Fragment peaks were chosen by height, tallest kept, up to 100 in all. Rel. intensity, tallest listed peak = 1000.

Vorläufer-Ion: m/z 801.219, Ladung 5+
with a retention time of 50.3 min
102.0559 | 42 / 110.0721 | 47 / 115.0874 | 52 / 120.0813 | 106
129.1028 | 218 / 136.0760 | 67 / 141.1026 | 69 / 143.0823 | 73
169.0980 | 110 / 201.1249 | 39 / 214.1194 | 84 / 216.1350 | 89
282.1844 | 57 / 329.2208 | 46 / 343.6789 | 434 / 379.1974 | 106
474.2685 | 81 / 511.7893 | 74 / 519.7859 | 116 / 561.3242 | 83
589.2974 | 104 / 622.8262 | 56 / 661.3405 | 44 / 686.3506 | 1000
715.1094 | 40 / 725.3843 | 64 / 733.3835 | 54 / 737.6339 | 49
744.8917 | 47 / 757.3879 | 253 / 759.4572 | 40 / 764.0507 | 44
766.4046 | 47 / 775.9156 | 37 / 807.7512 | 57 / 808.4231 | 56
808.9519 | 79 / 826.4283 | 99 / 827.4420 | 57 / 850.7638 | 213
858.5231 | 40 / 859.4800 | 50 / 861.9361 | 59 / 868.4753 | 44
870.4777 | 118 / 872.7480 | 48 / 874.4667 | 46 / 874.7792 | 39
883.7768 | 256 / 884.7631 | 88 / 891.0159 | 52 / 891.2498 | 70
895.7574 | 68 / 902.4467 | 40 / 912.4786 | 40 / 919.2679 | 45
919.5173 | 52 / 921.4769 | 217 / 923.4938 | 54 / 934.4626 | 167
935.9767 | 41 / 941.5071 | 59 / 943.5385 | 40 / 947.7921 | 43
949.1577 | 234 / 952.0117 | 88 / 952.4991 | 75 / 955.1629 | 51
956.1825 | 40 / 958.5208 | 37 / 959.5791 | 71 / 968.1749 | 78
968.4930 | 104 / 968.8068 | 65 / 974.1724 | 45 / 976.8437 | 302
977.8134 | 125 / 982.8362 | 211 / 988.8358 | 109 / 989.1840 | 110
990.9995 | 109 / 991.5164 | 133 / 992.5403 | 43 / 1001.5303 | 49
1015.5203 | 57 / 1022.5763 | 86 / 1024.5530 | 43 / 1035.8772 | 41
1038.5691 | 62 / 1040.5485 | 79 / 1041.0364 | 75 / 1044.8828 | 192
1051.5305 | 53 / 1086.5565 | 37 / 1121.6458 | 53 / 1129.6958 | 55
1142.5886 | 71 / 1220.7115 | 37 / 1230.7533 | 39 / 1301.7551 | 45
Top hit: TFTLSLREPSRFDGDMFGLLHEVLTTPALAPDEVAR
Probability: 90%
Also possible: none in contention
Calculated mass: 4001.0357 Da | Backbone bonds with an ion: 15 of 35 | From protein: Peptidase, M16 family (DVU_1430, Q72C54) | Residues: 549-584 | Organism: Nitratidesulfovibrio vulgaris | Precursor neutral mass: 4001.059 Da
Labelled peaks: 102.0559 [imm E] | 110.0721 [imm H] | 120.0813 [imm F] | 141.1026 [int. PA-CO] | 169.0980 [int. PA] | 201.1249 [int. LS] | 282.1844 [int. PAL] | 343.6789 [y6++] | 379.1974 [y7++] | 474.2685 [y4] | 519.7859 [y10++] | 589.2974 [y5] | 686.3506 [y6] | 757.3879 [y7] | 775.9156 [b13++] | 807.7512 [b21+++] | 850.7638 [b22+++] | 861.9361 [b15++] | 870.4777 [y8] | 883.7768 [b23+++] | 921.4769 [b24+++] | 923.4938 [y9-H2O] | 941.5071 [y9] | 955.1629 [b25+++] | 988.8358 [b26+++] | 992.5403 [y19-H2O++] | 1038.5691 [y10] | 1044.8828 [b28+++] | 1142.5886 [b20++]

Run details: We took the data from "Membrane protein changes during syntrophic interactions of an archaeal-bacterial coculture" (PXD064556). Organisms in this study: Nitratidesulfovibrio vulgaris str. Hildenborough and Methanococcus maripaludis S2. Sample details: material: whole cells; medium: CCMA medium, anaerobic, 37 °C; time: stationary phase. The peptides result from digestion with trypsin. Peptides were fragmented with HCD and the spectra were recorded on Orbitrap Exploris 480.